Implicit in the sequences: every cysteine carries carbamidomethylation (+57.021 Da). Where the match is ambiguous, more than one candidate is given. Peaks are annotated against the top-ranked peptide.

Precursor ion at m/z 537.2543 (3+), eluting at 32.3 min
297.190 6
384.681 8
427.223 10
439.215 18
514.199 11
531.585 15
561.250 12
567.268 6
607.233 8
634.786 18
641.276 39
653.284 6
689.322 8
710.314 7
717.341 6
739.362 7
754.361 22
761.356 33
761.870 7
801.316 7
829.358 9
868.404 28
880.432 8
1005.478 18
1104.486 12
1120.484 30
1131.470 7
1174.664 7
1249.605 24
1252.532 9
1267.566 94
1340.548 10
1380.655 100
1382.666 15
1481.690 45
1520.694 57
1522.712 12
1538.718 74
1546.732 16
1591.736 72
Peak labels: 439.215: y3 +YEK | 641.276: y5 +SD | 754.361: y6 +L | 868.404: y7 +N | 1005.478: y8 +H | 1120.484: y9 +D | 1267.566: y10 +F | 1380.655: y11 +L | 1481.690: y12 +T | 1538.718: y13 +G | 1520.694: y13-H2O | 761.356: y13-NH3++ | 531.585: prec-NH3+++
Potential peptides:
#1 AGTLFDHNLSDYEK - 99%
Mods: none; Molecular formula: C71H104N18O25; Monoisotopic mass: 1608.7420 Da; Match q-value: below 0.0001; Taxon: Flavobacterium johnsoniae; Neutral mass: 1608.741 Da

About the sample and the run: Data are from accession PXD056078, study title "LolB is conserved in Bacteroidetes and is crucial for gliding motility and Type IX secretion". Sample organism: Flavobacterium johnsoniae. Proteolysis was carried out with trypsin. The instrument was timsTOF Pro.